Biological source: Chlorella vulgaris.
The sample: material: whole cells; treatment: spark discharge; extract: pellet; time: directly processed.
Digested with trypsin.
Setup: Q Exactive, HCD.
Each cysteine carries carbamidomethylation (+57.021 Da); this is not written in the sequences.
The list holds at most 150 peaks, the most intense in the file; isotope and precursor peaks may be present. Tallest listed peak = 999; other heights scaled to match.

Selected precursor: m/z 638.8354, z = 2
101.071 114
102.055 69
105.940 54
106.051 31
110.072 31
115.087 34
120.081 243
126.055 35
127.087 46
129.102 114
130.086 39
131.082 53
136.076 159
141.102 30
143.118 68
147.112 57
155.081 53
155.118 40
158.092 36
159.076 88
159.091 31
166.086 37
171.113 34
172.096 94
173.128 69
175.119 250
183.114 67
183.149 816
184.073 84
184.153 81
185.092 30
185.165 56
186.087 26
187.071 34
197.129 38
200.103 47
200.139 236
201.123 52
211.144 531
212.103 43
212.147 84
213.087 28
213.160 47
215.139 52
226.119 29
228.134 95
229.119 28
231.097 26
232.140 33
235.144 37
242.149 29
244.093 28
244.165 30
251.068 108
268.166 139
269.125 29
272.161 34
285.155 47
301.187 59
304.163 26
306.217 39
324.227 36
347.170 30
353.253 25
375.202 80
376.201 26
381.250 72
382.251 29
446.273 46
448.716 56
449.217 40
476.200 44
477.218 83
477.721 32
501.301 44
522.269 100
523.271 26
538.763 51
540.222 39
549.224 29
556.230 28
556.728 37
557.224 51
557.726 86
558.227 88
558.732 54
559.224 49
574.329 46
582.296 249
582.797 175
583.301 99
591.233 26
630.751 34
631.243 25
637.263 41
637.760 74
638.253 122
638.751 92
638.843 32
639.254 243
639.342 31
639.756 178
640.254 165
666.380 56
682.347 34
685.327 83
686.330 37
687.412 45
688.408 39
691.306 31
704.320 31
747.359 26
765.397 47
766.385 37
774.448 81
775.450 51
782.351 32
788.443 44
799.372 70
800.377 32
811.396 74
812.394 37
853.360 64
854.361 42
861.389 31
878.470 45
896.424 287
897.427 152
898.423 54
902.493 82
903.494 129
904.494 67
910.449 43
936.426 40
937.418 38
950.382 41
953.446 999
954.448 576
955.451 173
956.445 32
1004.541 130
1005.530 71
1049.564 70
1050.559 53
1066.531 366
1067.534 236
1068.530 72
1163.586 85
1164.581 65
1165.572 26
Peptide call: LPIGPNYFAER (0.99)
Modifications: none; Molecular formula: C60H89N15O16; Calculated mass: 1275.6612 Da; Share of listed intensity explained: 55%; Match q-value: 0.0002; Protein: Pectin acetylesterase (D9Q98_001499, A0A9D4Z2R9); Location: 271-281; Taxon: Chlorella vulgaris; Order not fixed by the main ion series: none
Fragment ions:
* 102.06 = imm. E
* 120.08 = imm. F
* 127.09 = internal-GP-CO
* 136.08 = imm. Y
* 143.12 = internal-IG-CO
* 155.08 = internal-GP
* 158.09 = y1-NH3
* 171.11 = internal-IG
* 175.12 = y1
* 183.15 = a2
* 184.15 = a2 isotope
* 211.14 = b2
* 212.10 = internal-PN
* 212.15 = b2 isotope
* 268.17 = internal-PIG
* 269.13 = internal-GPN
* 304.16 = y2
* 306.22 = b3-H2O
* 324.23 = b3
* 353.25 = a4
* 375.20 = y3
* 376.20 = y3 isotope
* 381.25 = b4
* 382.25 = b4 isotope
* 448.72 = y7²⁺
* 449.22 = y7²⁺ isotope
* 522.27 = y4
* 523.27 = y4 isotope
* 574.33 = b6-H2O
* 582.30 = y10²⁺
* 582.80 = y10²⁺ isotope
* 583.30 = y10²⁺ 2nd isotope
* 685.33 = y5
* 686.33 = y5 isotope
* 782.35 = y6-NH3
* 799.37 = y6
* 800.38 = y6 isotope
* 896.42 = y7
* 897.43 = y7 isotope
* 898.42 = y7 2nd isotope
* 936.43 = y8-NH3
* 953.45 = y8
* 954.45 = y8 isotope
* 955.45 = y8 2nd isotope
* 1066.53 = y9
* 1067.53 = y9 isotope
* 1068.53 = y9 2nd isotope
* 1163.59 = y10
* 1164.58 = y10 isotope
Probable co-eluting peptide: SALTESLQGLTR/2 at m/z 638.35, with b2 159.08, b3 272.16, y4 446.27, y6 687.41, y7 774.45, y8 903.49, y9 1004.54